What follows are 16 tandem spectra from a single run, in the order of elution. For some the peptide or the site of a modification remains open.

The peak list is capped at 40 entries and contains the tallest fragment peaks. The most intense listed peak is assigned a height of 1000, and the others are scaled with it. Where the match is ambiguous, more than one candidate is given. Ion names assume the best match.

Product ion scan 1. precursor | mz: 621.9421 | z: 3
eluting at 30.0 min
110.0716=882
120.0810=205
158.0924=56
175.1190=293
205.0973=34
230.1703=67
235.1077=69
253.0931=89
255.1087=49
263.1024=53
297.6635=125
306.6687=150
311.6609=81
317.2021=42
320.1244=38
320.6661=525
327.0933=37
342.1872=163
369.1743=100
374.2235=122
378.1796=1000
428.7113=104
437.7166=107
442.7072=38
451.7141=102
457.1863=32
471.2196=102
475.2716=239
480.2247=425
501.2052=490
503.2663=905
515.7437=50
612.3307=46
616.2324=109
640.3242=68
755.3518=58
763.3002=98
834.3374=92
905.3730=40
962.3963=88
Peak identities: 175.1190 y1 +R | 501.2052 y5 | 616.2324 y6 +D | 763.3002 y7 +F | 834.3374 y8 +A | 905.3730 y9 +A | 962.3963 y10 +G | 317.2021 b1 +(tmt)-S | 374.2235 b2 +G | 503.2663 b3 +E | 640.3242 b4 +H | 320.6661 b4++ | 755.3518 b5 +D | 378.1796 b5++ | 451.7141 b6++ +F | 480.2247 b7++ +G | 515.7437 b8++ +A | 158.0924 y1-NH3 | 255.1087 y2-NH3 | 311.6609 b4-H2O++ | 369.1743 b5-H2O++ | 442.7072 b6-H2O++ | 471.2196 b7-H2O++ | 475.2716 a3 | 612.3307 a4 | 205.0973 int. FG | 235.1077 int. DF-CO | 253.0931 int. HD | 263.1024 int. DF | 320.1244 int. DFG | 327.0933 int. GDGD(-h2o) | 457.1863 int. HDFG | 110.0716 Imm-H | 120.0810 Imm-F | 230.1703 cleaved tag
Top candidate: (tmt)-SGEHDFGAAFDGDGD(-h2o)R (prob. 0.65); alternatively (tmt)-SGEHDFGAAFDGD(-h2o)GDR (prob. 0.20)
The site of the modification is ambiguous.

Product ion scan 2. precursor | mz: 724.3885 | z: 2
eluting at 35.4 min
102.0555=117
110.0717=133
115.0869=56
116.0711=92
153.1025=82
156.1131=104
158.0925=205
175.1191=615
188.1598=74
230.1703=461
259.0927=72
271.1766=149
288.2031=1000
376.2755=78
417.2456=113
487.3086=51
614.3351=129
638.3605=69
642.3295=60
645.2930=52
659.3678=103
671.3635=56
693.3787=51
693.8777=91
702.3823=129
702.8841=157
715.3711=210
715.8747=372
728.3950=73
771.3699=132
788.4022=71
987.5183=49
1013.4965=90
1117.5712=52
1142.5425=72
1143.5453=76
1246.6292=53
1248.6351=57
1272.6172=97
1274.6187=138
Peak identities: 175.1191 y1 +R | 288.2031 y2 +I | 417.2456 y3 +E | 158.0925 y1-NH3 | 271.1766 y2-NH3 | 715.8747 prec-NH3++ | 259.0927 int. EE | 102.0555 Imm-E | 230.1703 cleaved tag
Top candidate: (tmt)-TLS(-h2o)M(ox)IEEEIR (prob. 0.60); alternatively (tmt)-TLSM(ox)IE(-h2o)EEIR (prob. 0.10); alternatively (tmt)-TLSM(ox)IEE(-h2o)EIR (prob. 0.10); alternatively (tmt)-T(-h2o)LSM(ox)IEEEIR (prob. 0.05)
The site of the modification is ambiguous.

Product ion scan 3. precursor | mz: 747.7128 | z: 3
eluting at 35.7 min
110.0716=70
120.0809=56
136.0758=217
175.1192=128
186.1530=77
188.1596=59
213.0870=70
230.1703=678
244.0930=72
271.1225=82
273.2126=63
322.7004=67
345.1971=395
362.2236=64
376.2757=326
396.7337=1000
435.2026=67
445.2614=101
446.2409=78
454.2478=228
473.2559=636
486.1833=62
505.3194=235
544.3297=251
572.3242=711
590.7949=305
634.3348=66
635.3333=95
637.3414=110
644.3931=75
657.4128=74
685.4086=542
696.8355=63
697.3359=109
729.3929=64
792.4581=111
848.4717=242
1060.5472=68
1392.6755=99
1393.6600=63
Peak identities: 376.2757 y1 +K(tmt) | 505.3194 y2 +E | 792.4581 y4 +MR | 396.7337 y4++ | 454.2478 y5++ +D | 590.7949 y8++ +SAD | 1392.6755 y10 +PD | 696.8355 y10++ | 345.1971 b1 +(tmt)-D | 473.2559 b2 +Q | 572.3242 b3 +V | 685.4086 b4 +I | 848.4717 b5 +Y | 1060.5472 b7 +PD | 644.3931 y3-NH3 | 322.7004 y3-NH3++ | 445.2614 a2 | 544.3297 a3 | 657.4128 a4 | 213.0870 int. PD | 486.1833 int. PDSAD | 136.0758 Imm-Y | 230.1703 cleaved tag | 697.3359 y10++ M+1
Top candidate: (tmt)-DQVIYPDSADDMREK(tmt) isolated at M+1 (prob. 0.99)

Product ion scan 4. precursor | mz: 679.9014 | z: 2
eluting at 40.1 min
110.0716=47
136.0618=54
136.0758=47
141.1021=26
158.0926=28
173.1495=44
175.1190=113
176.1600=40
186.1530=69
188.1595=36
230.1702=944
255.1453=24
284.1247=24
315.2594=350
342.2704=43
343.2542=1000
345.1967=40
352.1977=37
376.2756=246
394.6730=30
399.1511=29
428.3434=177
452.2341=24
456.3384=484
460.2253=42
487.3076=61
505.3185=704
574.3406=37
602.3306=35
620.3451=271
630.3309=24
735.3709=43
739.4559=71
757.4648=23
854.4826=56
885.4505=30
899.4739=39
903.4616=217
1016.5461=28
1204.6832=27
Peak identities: 376.2756 y1 +K(tmt) | 505.3185 y2 +E | 620.3451 y3 +N(deam) | 735.3709 y4 +D | 903.4616 y6 +PA | 452.2341 y6++ | 1016.5461 y7 +I | 343.2542 b1 +(tmt)-L | 456.3384 b2 +I | 739.4559 b5 +PAD | 854.4826 b6 +N(deam) | 487.3076 y2-H2O | 602.3306 y3-H2O | 885.4505 y6-H2O | 315.2594 a1 | 428.3434 a2 | 284.1247 int. PAD | 399.1511 int. PADN(deam) | 230.1702 cleaved tag
Top candidate: (tmt)-LIPADN(deam)EK(tmt) (prob. 0.99)

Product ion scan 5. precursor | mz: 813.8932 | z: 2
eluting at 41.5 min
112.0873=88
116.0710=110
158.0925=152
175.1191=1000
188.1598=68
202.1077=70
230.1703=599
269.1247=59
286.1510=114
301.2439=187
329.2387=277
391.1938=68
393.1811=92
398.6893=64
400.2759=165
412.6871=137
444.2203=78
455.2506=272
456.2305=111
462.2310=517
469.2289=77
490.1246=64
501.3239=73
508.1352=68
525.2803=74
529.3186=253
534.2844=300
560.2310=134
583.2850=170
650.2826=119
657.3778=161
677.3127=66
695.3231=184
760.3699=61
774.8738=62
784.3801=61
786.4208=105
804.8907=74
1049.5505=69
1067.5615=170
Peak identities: 175.1191 y1 +R | 391.1938 y3 +SE | 462.2310 y4 +A | 329.2387 b1 +(tmt)-V | 400.2759 b2 +A | 529.3186 b3 +E | 657.3778 b4 +Q | 158.0925 y1-NH3 | 286.1510 y2-H2O | 444.2203 y4-H2O | 560.2310 y5-NH3 | 301.2439 a1 | 501.3239 a3 | 804.8907 prec-H2O++ | 112.0873 Imm-R-NH3 | 230.1703 cleaved tag
Top candidate: (tmt)-VAEQELLDASER and a calcium ion in place of two protons (+37.947 Da), position not fixed by the fragments (prob. 0.90)

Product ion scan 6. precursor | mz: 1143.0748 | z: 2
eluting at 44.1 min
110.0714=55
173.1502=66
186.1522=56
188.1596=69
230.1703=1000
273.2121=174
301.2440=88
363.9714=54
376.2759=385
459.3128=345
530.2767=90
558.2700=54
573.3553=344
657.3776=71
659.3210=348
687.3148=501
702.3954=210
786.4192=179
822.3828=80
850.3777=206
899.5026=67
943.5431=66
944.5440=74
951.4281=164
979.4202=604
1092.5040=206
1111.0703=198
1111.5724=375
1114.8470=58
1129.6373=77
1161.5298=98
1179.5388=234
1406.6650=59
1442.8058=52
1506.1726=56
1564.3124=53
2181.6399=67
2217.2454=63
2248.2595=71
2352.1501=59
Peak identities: 376.2759 y1 +K(tmt) | 558.2700 b4 | 687.3148 b5 +E | 850.3777 b6 +Y | 979.4202 b7 +E | 1092.5040 b8 +L | 1179.5388 b9 +S | 1406.6650 b11 +VQ | 459.3128 y2-CH4SO | 573.3553 y3-CH4SO | 702.3954 y4-CH4SO | 943.5431 y6-CH4SO | 1129.6373 y8-CH4SO | 1161.5298 b9-H2O | 530.2767 a4 | 659.3210 a5 | 822.3828 a6 | 951.4281 a7 | 1111.0703 prec-CH4SO++ | 230.1703 cleaved tag | 944.5440 y6-CH4SO M+1 | 1111.5724 prec-CH4SO++ M+1
Top candidate: (tmt)-SD(-h2o)SGEYELSVQIENM(ox)K(tmt) (prob. 0.50); alternatively (tmt)-S(-h2o)DSGEYELSVQIENM(ox)K(tmt) (prob. 0.20); alternatively (tmt)-SDS(-h2o)GEYELSVQIENM(ox)K(tmt) (prob. 0.15)
The site of the modification is ambiguous.

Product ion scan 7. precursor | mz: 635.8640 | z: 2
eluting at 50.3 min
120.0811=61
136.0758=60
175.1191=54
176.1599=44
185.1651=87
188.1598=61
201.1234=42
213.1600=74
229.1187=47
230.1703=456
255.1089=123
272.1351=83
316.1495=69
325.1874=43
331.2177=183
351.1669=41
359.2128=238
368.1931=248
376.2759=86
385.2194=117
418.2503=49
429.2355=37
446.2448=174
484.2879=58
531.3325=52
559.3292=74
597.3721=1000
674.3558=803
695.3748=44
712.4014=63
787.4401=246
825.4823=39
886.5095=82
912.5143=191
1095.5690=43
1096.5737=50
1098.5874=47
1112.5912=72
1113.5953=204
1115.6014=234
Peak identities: 175.1191 y1 +R | 272.1351 y2 +D(-h2o) | 385.2194 y3 +L | 484.2879 y4 +V | 597.3721 y5 +L | 712.4014 y6 +D | 825.4823 y7 +I | 912.5143 y8 +S | 359.2128 b1 +(tmt)-E | 446.2448 b2 +S | 559.3292 b3 +I | 674.3558 b4 +D | 787.4401 b5 +L | 886.5095 b6 +V | 255.1089 y2-NH3 | 368.1931 y3-NH3 | 695.3748 y6-NH3 | 331.2177 a1 | 418.2503 a2 | 531.3325 a3 | 185.1651 int. LV-CO | 201.1234 int. SI | 213.1600 int. LV | 229.1187 int. ID | 316.1495 int. SID | 429.2355 int. SIDL | 230.1703 cleaved tag
Top candidate: (tmt)-ESIDLVLD(-h2o)R (prob. 0.90)

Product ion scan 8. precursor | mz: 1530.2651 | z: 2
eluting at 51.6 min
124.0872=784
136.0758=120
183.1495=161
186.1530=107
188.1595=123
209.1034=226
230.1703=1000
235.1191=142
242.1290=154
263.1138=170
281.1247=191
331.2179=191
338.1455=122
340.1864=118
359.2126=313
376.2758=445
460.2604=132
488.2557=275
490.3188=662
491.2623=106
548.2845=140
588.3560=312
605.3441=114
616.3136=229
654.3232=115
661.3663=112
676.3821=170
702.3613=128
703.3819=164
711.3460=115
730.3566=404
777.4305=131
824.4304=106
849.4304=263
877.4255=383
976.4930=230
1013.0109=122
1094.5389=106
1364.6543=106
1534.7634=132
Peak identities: 376.2758 y1 +K(tmt) | 490.3188 y2 +N | 605.3441 y3 +D | 676.3821 y4 +A | 777.4305 y5 +T | 359.2126 b1 +(tmt)-E | 488.2557 b2 +E | 616.3136 b3 +Q | 730.3566 b4 +N | 877.4255 b5 +F | 976.4930 b6 +V | 331.2179 a1 | 460.2604 a2 | 702.3613 a4 | 849.4304 a5 | 230.1703 cleaved tag
Top candidate: (tmt)-EEQNFVVQNEINNM(ox)SFLTADNK(tmt) isolated at M+1 (prob. 0.95)

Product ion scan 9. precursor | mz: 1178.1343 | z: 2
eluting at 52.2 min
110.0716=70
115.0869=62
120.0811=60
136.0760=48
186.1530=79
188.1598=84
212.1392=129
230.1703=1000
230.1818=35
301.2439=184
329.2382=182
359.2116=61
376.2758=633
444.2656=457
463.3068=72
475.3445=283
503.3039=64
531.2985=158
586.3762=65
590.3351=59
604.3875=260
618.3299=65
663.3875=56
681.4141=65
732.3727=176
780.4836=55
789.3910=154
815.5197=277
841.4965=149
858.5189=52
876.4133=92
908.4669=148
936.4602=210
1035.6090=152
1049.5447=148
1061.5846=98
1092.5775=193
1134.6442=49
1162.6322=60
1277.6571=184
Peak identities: 376.2758 y1 +K(tmt) | 475.3445 y2 +V | 604.3875 y3 +E | 329.2382 b1 +(tmt)-V | 444.2656 b2 +D | 531.2985 b3 +S | 618.3299 b4 +S | 732.3727 b5 +N | 789.3910 b6 +G | 936.4602 b7 +F | 1049.5447 b8 +L | 1162.6322 b9 +I | 1277.6571 b10 +D | 586.3762 y3-H2O | 301.2439 a1 | 503.3039 a3 | 590.3351 a4 | 908.4669 a7 | 120.0811 Imm-F | 136.0760 Imm-Y | 230.1703 cleaved tag
Top candidate: (tmt)-VDSSNGFLIDGYPREVK(tmt) isolated at M+1 (prob. 0.90)

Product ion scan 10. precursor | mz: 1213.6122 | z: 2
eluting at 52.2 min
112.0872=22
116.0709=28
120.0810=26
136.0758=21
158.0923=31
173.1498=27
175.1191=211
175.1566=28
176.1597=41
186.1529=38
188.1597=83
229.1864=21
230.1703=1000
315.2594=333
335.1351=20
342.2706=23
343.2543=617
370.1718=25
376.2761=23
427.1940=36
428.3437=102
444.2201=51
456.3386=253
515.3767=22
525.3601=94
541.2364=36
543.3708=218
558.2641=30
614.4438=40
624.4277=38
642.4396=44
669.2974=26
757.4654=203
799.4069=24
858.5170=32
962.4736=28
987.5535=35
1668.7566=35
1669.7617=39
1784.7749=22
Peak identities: 175.1191 y1 +R | 444.2201 y4 +GPD | 558.2641 y5 +N | 799.4069 y7 +LQ | 962.4736 y8 +Y | 1668.7566 y14 | 343.2543 b1 +(tmt)-L | 456.3386 b2 +I | 543.3708 b3 +S | 642.4396 b4 +V | 757.4654 b5 +D | 858.5170 b6 +T | 987.5535 b7 +E | 158.0923 y1-NH3 | 370.1718 y3-NH3 | 427.1940 y4-NH3 | 541.2364 y5-NH3 | 669.2974 y6-NH3 | 525.3601 b3-H2O | 624.4277 b4-H2O | 315.2594 a1 | 428.3437 a2 | 515.3767 a3 | 614.4438 a4 | 112.0872 Imm-R-NH3 | 120.0810 Imm-F | 136.0758 Imm-Y | 230.1703 cleaved tag | 1669.7617 y14 M+1
Top candidate: (tmt)-LISVDTEQSNFYLQNGPDR isolated at M+1 (prob. 0.55); alternatively (tmt)-LISVDTEQSN(deam)FYLQNGPDR (prob. 0.20); alternatively (tmt)-LISVDTEQ(deam)SNFYLQNGPDR (prob. 0.15)

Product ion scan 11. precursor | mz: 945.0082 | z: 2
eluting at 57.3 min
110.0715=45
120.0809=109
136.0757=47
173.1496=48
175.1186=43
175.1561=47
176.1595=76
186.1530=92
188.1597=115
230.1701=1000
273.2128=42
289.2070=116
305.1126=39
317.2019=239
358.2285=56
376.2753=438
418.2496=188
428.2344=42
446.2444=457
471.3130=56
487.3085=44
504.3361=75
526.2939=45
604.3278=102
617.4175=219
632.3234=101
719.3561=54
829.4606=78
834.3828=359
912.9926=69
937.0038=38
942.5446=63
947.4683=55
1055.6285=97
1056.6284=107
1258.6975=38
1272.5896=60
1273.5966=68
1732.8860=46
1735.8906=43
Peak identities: 376.2753 y1 +K(tmt) | 504.3361 y2 +Q | 617.4175 y3 +L | 829.4606 y5 +N(-nh3)D | 942.5446 y6 +L | 1055.6285 y7 +L | 317.2019 b1 +(tmt)-S | 446.2444 b2 +E | 632.3234 b3 +W | 719.3561 b4 +S | 834.3828 b5 +D | 947.4683 b6 +L | 1272.5896 b9 +LN(-nh3)D | 487.3085 y2-NH3 | 428.2344 b2-H2O | 289.2070 a1 | 418.2496 a2 | 604.3278 a3 | 230.1701 cleaved tag | 1056.6284 y7 M+1 | 1273.5966 b9 M+1
Top candidate: (tmt)-SEWSDLLN(-nh3)DLQK(tmt) (prob. 0.75)

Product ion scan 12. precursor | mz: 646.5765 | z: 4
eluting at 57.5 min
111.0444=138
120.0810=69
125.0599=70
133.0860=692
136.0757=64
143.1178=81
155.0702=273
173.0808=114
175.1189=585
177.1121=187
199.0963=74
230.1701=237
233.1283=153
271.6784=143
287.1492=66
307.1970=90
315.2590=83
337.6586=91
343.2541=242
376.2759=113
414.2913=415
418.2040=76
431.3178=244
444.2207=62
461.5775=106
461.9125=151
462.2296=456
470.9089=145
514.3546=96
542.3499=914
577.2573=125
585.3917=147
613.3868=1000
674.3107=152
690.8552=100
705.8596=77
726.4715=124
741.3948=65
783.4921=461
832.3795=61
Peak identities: 175.1189 y1 +R | 462.2296 y4 +GTE | 577.2573 y5 +D | 674.3107 y6 +P | 337.6586 y6++ | 832.3795 y8 +AS | 343.2541 b1 +(tmt)-L | 414.2913 b2 +A | 542.3499 b3 +Q | 613.3868 b4 +A | 726.4715 b5 +L | 783.4921 b6 +G | 444.2207 y4-H2O | 315.2590 a1 | 514.3546 a3 | 585.3917 a4 | 136.0757 Imm-Y | 230.1701 cleaved tag
Top candidate: (tmt)-LAQALGLPYSEVIEASPDGTER and a calcium ion in place of two protons (+37.947 Da), position not fixed by the fragments (prob. 0.90)

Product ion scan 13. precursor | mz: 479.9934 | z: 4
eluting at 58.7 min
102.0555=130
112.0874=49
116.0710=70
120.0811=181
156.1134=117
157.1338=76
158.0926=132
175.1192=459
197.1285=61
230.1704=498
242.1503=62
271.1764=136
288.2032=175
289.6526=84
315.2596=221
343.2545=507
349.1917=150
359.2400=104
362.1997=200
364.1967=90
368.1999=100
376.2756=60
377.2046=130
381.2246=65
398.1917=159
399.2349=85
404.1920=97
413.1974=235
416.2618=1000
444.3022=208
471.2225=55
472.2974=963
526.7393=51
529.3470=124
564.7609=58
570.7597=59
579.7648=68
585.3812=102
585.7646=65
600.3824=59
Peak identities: 175.1192 y1 +R | 288.2032 y2 +L | 359.2400 y3 +A | 416.2618 y4 +G | 529.3470 y5 +I | 600.3824 y6 +A | 343.2545 b1 +(tmt)-L | 472.2974 b2 +E | 585.3812 b3 +I | 158.0926 y1-NH3 | 271.1764 y2-NH3 | 399.2349 y4-NH3 | 315.2596 a1 | 444.3022 a2 | 242.1503 int. AIG | 102.0555 Imm-E | 112.0874 Imm-R-NH3 | 120.0811 Imm-F | 230.1704 cleaved tag
Top candidate: (tmt)-LEISDEFSEAIGALR with a calcium ion in place of two protons (+37.947 Da) (unlocalised) (prob. 0.90)

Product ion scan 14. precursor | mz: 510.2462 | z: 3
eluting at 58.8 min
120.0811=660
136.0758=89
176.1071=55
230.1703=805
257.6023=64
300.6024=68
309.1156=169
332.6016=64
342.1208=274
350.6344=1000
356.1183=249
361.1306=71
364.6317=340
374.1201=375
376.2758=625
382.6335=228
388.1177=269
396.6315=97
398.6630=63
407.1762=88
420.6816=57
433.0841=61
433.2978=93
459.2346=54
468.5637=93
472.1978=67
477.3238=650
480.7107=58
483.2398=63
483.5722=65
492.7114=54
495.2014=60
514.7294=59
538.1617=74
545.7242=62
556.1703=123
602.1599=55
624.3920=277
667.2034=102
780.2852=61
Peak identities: no assignments
Top candidate: not identified

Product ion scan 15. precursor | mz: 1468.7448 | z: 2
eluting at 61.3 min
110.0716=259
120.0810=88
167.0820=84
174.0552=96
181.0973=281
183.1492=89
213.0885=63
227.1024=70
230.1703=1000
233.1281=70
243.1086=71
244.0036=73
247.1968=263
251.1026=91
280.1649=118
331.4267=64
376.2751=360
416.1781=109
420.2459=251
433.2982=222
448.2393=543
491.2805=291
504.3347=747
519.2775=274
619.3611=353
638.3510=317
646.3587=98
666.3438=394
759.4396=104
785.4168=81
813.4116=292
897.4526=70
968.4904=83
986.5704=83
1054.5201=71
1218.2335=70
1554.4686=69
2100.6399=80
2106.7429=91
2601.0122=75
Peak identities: 376.2751 y1 +K(tmt) | 433.2982 y2 +G | 504.3347 y3 +A | 619.3611 y4 +D | 448.2393 b1 +(tmt)-W(diox) | 519.2775 b2 +A | 666.3438 b3 +F | 813.4116 b4 +F | 1054.5201 b7-CH4SO | 420.2459 a1 | 491.2805 a2 | 638.3510 a3 | 785.4168 a4 | 120.0810 Imm-F | 230.1703 cleaved tag
Top candidate: (tmt)-W(diox)AFFM(ox)ASGPYLDEIAELVDAGK(tmt) (prob. 0.35)

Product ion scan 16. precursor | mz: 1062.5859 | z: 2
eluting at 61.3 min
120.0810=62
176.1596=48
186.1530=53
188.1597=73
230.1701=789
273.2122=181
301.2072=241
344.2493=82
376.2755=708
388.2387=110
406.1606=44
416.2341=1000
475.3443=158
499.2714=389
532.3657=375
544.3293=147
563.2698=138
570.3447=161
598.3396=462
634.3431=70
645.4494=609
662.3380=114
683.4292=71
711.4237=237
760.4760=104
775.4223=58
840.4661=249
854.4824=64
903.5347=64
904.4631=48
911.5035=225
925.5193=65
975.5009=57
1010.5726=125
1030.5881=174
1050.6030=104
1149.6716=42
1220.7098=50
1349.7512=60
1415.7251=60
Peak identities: 376.2755 y1 +K(tmt) | 475.3443 y2 +V | 532.3657 y3 +G | 645.4494 y4 +L | 760.4760 y5 +D | 903.5347 y6 +E(me) | 1050.6030 y7 +F | 1149.6716 y8 +V | 1220.7098 y9 +A | 1349.7512 y10 +E | 301.2072 b1 +(tmt)-A | 416.2341 b2 +D | 563.2698 b3 +M(ox) | 662.3380 b4 +V | 775.4223 b5 +I | 904.4631 b6 +E | 975.5009 b7 +A | 499.2714 b3-CH4SO | 598.3396 b4-CH4SO | 711.4237 b5-CH4SO | 840.4661 b6-CH4SO | 911.5035 b7-CH4SO | 1010.5726 b8-CH4SO | 1415.7251 b11-CH4SO | 273.2122 a1 | 388.2387 a2 | 634.3431 a4 | 1030.5881 prec-CH4SO++ | 406.1606 int. FE(me)D | 120.0810 Imm-F | 230.1701 cleaved tag
Top candidate: (tmt)-ADM(ox)VIEAVFE(me)DLGVK(tmt) (prob. 0.90)

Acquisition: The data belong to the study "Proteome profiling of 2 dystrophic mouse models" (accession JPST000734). The sample was taken from Mus musculus. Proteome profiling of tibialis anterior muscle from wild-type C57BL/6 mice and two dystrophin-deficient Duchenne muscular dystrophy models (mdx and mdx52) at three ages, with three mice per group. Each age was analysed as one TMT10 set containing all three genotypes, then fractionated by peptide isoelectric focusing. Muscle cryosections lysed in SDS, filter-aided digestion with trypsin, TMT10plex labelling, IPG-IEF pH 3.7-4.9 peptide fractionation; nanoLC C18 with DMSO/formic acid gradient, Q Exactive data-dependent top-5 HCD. Sample conditions: strain: C57BL/6 background; material: tibialis anterior muscle; health: mixed: healthy and Duchenne muscular dystrophy models; time: 80 weeks of age; multiplexed genotypes: wild type, mdx, mdx52 (3 mice each); fraction: IEF fraction 16. The digestion used trypsin. Mass spectrometer Q Exactive, fragmentation HCD.